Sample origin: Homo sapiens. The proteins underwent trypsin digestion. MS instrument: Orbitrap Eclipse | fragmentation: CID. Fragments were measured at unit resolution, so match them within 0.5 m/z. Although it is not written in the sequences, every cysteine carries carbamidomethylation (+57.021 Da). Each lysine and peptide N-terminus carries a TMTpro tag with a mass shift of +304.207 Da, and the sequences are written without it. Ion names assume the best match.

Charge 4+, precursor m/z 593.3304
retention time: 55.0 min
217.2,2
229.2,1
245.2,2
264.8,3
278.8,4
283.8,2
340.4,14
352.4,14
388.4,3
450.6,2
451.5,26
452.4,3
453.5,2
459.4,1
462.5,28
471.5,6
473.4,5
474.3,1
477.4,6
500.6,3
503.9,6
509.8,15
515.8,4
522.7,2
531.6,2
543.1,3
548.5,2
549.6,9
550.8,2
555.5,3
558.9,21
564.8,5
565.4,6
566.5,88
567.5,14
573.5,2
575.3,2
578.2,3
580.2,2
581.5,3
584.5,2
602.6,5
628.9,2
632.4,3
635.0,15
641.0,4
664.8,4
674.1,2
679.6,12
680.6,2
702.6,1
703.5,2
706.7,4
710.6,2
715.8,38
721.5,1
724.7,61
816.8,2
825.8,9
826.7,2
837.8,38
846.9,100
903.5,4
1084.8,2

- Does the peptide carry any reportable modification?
  Yes, the following: oxidation on M4.

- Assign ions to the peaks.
  - 451.5: y1 +K
- 566.5: y2 +D
- 283.8: y2^2
- 679.6: y3 +I
- 340.4: y3^2
- 462.5: y5^2 +PF
- 825.8: y12^2
- 477.4: b2 +AT
- 721.5: b4 +PM(ox)
- 674.1: b10^2
- 724.7: b11^2 +T
- 846.9: b13^2 +PF
- 548.5: y2-18
- 549.6: y2-17
- 715.8: b11-18^2
- 837.8: b13-18^2
- 452.4: y1 M+1
- 550.8: y2-17 M+1
- 567.5: y2 M+1
- 680.6: y3 M+1

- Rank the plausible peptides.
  {"ATPM(ox)PSRPSTTPFIDK": "near certain"}

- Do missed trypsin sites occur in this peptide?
  No.

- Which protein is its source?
  Microtubule-associated protein 4 (MAP4, P27816), residues 891 to 906.

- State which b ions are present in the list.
  b2, b4, b10, b11 and b13.

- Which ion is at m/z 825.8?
  m/z 825.8 is labelled y12^2, which refers to the last 12 residues (PSRPSTTPFIDK), charge 2+.